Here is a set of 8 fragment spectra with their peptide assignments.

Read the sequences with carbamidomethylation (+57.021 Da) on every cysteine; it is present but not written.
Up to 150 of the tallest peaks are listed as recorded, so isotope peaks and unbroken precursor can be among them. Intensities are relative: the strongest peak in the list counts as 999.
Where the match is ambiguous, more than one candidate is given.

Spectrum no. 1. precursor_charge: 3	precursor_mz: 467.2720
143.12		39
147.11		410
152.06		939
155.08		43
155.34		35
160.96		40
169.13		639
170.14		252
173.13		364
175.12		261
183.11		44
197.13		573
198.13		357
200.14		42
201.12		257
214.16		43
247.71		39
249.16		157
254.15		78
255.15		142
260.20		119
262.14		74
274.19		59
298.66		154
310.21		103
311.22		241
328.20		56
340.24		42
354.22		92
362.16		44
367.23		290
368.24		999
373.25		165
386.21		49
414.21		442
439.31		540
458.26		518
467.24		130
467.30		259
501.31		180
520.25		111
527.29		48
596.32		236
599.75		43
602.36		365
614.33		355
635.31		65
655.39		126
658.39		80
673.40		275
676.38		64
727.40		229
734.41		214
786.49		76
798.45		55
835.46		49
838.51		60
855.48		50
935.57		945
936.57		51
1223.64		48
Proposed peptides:
- REQISLATQVVR, probability 99%
Fragment annotation:
175.12  y1
274.19  y2
298.66  b5-H2O(2+)
328.20  y6-H2O(2+)
373.25  y3
386.21  a3
414.21  b3
501.31  y4
527.29  b4
596.32  b5-H2O
602.36  y5
614.33  b5
655.39  y6-H2O
673.40  y6
727.40  b6
786.49  y7
798.45  b7

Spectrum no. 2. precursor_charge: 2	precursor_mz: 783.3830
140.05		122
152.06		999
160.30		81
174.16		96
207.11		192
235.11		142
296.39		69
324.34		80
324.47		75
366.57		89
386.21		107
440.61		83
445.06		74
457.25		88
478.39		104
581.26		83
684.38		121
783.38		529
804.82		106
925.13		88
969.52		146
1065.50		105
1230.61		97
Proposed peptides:
- SFTSSSGDLLNAPNR, probability 90%
Fragment annotation:
207.11  a2
235.11  b2
386.21  y3
457.25  y4
684.38  y6
783.38  precursor(2+)
969.52  y9
1230.61  y12

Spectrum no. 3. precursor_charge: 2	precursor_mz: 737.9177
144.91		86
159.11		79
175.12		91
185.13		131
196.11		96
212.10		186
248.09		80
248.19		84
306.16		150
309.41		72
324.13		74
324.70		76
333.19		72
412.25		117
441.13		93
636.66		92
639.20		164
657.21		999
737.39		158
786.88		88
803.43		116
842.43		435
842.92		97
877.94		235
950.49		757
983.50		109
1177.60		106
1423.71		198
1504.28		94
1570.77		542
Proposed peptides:
- LALNIFGLELSER, probability 99%
Fragment annotation:
175.12  y1
185.13  b2
412.25  b4
803.43  y7
950.49  y8
1177.60  y10

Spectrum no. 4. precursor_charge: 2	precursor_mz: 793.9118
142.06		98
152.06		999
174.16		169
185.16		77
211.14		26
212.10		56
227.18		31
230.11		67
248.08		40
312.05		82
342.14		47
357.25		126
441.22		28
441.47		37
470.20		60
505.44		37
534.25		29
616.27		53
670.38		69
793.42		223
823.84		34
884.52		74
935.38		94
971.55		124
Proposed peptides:
- (pyro)-QFTQQSTIANQPIK, probability 90%
Fragment annotation:
342.14  b3-H2O
357.25  y3
470.20  b4-H2O
616.27  b5
670.38  y6
884.52  y8
971.55  y9

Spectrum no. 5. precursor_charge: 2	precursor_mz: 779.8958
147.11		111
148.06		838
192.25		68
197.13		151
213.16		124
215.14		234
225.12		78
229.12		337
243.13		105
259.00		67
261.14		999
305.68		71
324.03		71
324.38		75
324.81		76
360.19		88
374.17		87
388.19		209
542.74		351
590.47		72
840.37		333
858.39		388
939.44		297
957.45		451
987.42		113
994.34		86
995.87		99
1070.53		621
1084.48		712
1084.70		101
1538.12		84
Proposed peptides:
- VGATVDEGEVLVELE, probability 90%
Fragment annotation:
148.06  y1
213.16  internal VL
229.12  internal EV
243.13  y2-H2O
261.14  y2
840.37  b9-H2O
858.39  b9
939.44  b10-H2O
957.45  b10
1070.53  b11

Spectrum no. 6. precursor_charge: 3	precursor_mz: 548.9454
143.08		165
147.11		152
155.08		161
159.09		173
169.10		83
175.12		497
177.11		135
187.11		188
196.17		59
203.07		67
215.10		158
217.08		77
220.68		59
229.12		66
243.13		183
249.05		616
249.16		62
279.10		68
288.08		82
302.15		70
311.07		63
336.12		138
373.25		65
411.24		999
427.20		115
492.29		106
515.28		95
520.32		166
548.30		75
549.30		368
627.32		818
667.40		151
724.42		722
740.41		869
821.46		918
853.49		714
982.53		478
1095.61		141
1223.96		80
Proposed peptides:
- VDDGYLEIISLHDR, probability 99%
Fragment annotation:
175.12  y1
187.11  a2
215.10  b2
243.13  internal LE
288.08  internal DDG
336.12  internal DGY
427.20  y3
627.32  y5
740.41  y6
853.49  y7
982.53  y8
1095.61  y9

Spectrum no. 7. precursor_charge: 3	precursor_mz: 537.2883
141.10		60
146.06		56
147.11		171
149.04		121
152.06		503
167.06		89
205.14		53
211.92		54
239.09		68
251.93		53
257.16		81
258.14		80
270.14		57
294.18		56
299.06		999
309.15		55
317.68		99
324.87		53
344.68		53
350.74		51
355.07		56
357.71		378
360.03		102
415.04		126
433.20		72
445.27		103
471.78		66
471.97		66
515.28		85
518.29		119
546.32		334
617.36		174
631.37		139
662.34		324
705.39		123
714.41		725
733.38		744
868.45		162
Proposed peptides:
- MRLNFAYPATGLQK, probability 99%
Fragment annotation:
147.11  y1
270.14  internal PAT
357.71  y7(2+)
433.20  internal YPAT
445.27  y4
515.28  b4
546.32  y5
617.36  y6
662.34  b5
714.41  y7
733.38  b6

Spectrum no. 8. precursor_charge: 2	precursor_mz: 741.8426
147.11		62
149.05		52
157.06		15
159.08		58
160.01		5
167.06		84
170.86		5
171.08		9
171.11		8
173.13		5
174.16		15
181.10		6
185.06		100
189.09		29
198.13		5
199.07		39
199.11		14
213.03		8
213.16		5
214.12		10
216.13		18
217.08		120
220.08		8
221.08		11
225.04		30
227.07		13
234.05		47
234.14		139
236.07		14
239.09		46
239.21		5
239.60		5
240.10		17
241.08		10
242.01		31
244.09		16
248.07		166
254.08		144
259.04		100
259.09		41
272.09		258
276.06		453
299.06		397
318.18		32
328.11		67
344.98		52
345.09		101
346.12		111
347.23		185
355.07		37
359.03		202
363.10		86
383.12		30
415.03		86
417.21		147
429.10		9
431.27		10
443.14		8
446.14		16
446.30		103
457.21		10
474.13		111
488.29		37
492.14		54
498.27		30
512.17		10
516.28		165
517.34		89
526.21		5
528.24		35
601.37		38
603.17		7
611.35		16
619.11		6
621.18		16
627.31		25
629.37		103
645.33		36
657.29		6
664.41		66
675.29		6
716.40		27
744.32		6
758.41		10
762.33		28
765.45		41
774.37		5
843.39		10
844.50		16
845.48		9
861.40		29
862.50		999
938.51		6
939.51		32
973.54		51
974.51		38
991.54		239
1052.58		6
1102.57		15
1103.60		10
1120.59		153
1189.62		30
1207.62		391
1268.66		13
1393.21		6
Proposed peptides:
- DCSEEPTFAVLSK, probability 99%
Fragment annotation:
147.11  y1
171.11  internal AV
181.10  internal PT-H2O
189.09  internal SE-CO
199.07  internal SE-H2O
199.11  internal PT
213.16  internal VL
216.13  y2-H2O
217.08  internal SE
234.14  y2
241.08  internal EE-H2O
248.07  a2
259.09  internal EE
276.06  b2
318.18  internal FAV
328.11  internal SEE-H2O
345.09  b3-H2O
346.12  internal SEE
347.23  y3
363.10  b3
417.21  internal PTFA
431.27  internal FAVL
446.30  y4
474.13  b4-H2O
492.14  b4
516.28  internal PTFAV
603.17  b5-H2O
621.18  b5
629.37  internal PTFAVL
664.41  y6
765.45  y7
844.50  y8-H2O
845.48  y8-NH3
862.50  y8
973.54  y9-H2O
974.51  y9-NH3
991.54  y9
1102.57  y10-H2O
1120.59  y10
1189.62  y11-H2O
1207.62  y11

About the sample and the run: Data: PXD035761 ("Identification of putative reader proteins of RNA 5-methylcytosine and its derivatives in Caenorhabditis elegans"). Derived from Caenorhabditis elegans. Proteins were proteolysed with trypsin. The data come from Q Exactive. Charge deconvolution was applied to those fragments whose charge was readable.